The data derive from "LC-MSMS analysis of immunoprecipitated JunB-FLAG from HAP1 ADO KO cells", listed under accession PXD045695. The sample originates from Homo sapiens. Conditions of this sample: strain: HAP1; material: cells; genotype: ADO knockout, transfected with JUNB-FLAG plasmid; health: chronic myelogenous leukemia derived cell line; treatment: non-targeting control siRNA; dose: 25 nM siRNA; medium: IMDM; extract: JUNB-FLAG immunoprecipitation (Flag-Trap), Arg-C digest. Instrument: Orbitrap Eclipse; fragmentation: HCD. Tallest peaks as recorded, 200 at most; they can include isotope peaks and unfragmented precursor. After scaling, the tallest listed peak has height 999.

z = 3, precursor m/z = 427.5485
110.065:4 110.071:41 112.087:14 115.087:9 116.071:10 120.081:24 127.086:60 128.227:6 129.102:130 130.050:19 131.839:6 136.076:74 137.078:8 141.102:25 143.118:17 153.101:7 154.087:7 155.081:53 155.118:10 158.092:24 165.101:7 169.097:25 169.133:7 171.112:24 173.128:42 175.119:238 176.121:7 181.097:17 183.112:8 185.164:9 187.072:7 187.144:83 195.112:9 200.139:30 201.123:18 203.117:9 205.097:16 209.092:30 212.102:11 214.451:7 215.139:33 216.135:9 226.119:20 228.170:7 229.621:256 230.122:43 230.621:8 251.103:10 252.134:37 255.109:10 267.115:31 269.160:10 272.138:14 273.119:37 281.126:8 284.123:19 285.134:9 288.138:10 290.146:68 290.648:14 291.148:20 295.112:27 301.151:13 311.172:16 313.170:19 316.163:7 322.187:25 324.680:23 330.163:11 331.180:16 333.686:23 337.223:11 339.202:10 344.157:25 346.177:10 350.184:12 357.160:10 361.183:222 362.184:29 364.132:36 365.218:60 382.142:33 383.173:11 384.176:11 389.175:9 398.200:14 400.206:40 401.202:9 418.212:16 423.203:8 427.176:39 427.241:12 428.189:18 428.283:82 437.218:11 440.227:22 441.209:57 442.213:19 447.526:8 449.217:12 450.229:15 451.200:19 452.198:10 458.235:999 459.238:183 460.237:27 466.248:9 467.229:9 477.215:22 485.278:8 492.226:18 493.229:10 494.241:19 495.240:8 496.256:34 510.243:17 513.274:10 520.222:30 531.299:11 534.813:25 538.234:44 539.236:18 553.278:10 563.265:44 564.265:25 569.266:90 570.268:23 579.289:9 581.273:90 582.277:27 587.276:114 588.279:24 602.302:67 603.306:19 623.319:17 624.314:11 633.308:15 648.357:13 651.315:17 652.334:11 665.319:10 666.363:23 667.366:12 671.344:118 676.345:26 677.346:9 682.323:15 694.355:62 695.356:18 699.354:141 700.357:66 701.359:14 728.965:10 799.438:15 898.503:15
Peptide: AKMYSIEPADR
Est. probability: 98%
Mods: none
Monoisotopic mass: 1279.6231 Da
Error: +0.5 ppm
Intensity explained: 62%
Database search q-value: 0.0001
Protein's organism: Homo sapiens
Order not fixed by the main ion series: A1-K2
Matched peaks: immonium R-NH3 112.087, immonium Y 136.076, immonium Y isotope 137.078, internal PA-CO 141.102, y1-NH3 158.092, internal PA 169.097, internal SI-CO 173.128, y1 175.119, y1 isotope 176.121, y3²⁺ 181.097, b2-NH3 183.112, internal AD 187.072, b2 200.139, internal SI 201.123, y4²⁺ 229.621, y4²⁺ isotope 230.122, y4²⁺ 2nd isotope 230.621, internal YS 251.103, internal MY-CO 267.115, y2-H2O 272.138, y2-NH3 273.119, internal PAD 284.123, y5-H2O²⁺ 285.134, y2 290.146, y2 isotope 291.148, internal MY 295.112, b3-H2O 313.170, internal SIE 330.163, b3 331.180, y3-NH3 344.157, y3 361.183, y3 isotope 362.184, internal MYS-H2O 364.132, internal MYS 382.142, internal KMY 423.203, y4-H2O 440.227, y4-NH3 441.209, y4-NH3 isotope 442.213, y4 458.235, y4 isotope 459.238, y4 2nd isotope 460.237, a4 466.248, b4-NH3 477.215, internal YSIE 493.229, b4 494.241, b4 isotope 495.240, b9²⁺ 496.256, a5 553.278, b5-H2O 563.265, b5-H2O isotope 564.265, y5-H2O 569.266, y5-H2O isotope 570.268, b5 581.273, b5 isotope 582.277, y5 587.276, y5 isotope 588.279, a6 666.363, a6 isotope 667.366, b6-H2O 676.345, b6-H2O isotope 677.346, b6 694.355, b6 isotope 695.356